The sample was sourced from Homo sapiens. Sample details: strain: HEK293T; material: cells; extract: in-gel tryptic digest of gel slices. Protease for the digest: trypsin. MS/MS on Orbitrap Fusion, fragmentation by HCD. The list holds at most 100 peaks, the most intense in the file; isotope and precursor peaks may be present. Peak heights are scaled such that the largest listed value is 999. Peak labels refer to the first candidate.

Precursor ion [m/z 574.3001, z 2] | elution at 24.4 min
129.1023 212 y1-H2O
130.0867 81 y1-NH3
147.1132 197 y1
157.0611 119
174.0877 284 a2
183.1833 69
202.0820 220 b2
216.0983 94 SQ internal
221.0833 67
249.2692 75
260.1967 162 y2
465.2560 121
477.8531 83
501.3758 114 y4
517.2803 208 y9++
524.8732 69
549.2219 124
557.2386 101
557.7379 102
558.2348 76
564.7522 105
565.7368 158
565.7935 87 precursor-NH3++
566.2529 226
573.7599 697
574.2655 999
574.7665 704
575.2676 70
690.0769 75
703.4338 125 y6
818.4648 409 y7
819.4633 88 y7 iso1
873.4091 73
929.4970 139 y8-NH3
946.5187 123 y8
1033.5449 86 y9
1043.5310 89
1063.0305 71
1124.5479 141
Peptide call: NSQDSDLKIK
Assignment confidence: very high
Could also be: none in contention
Modified residues: none
Formula: C47H82N14O19
Mass error: -2.1 ppm
Share of listed intensity explained: 37%
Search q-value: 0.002
Precursor neutral mass: 1146.586 Da